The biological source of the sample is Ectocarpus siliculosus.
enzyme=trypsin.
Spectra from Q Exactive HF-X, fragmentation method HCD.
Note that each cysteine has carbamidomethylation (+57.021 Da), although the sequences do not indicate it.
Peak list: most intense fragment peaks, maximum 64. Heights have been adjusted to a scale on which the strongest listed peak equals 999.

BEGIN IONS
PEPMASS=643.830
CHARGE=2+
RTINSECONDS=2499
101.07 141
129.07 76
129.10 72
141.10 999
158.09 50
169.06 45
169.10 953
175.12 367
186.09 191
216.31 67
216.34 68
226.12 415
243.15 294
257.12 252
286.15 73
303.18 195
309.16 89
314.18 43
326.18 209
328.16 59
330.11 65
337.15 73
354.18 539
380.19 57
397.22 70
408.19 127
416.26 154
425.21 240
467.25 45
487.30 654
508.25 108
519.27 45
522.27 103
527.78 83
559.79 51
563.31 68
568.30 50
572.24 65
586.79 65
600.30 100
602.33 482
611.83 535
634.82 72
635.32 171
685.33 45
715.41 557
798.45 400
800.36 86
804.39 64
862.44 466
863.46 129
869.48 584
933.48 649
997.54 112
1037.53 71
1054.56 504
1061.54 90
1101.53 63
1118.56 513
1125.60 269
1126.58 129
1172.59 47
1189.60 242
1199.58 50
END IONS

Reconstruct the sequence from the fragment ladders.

Given a precursor m/z of 643.830 and a charge of 2+, the neutral mass equals 1285.645 Da.

Reading from the C-terminal end, the y series starts at water plus a proton (19.018):
y1 175.12: +156.10 = R
y2 303.18: +128.06 = Q
y3 416.26: +113.08 = L/I
y4 487.30: +71.04 = A
y5 602.33: +115.03 = D
y6 715.41: +113.08 = L/I
y7 862.44: +147.03 = M(+15.99)
y8 933.48: +71.04 = A
y9 1061.54: +128.06 = Q
y10 1118.56: +57.02 = G
y11 1189.60: +71.04 = A
Subtract the last y ion from the whole peptide (MH+): 97.05 = P

b series | from N-terminus | start H+ (1.007):
b2 169.10: +168.09 = a gap that may be A + P (this step gives no order)
b3 226.12: +57.02 = G
b4 354.18: +128.06 = Q
b5 425.21: +71.03 = A
b6 572.24: +147.03 = M(+15.99)
b7 685.33: +113.09 = L/I
b8 800.36: +115.03 = D

Matched to PAGQAM[Oxidation]LDALQR, 1285.645 Da calc. Caveat: nothing in these steps tells L from I.

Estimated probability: 0.99
Annotation: Q immonium 101.07, internal AG 129.07, a2 141.10, y1-NH3 158.09, b2 169.10, y1 175.12, internal GQ 186.09, b3 226.12, internal AGQ 257.12, y2-NH3 286.15, y2 303.18, a4 326.18, internal AGQA 328.16, b4-NH3 337.15, b4 354.18, a5 397.22, b5-NH3 408.19, y3 416.26, b5 425.21, y8++ 467.25, y4 487.30, b6-CH4SO 508.25, y9-H2O++ 522.27, y10-CH4SO++ 527.78, y10++ 559.79, b6 572.24, y11-NH3++ 586.79, y5 602.33, precursor-CH4SO++ 611.83, precursor-H2O++ 634.82, precursor-NH3++ 635.32, b7 685.33, y6 715.41, y7-CH4SO 798.45, b8 800.36, y7 862.44, y8-CH4SO 869.48, y8 933.48, y9-CH4SO 997.54, y10-CH4SO 1054.56, y9 1061.54, y10-NH3 1101.53, y10 1118.56, y11-CH4SO 1125.60, y11 1189.60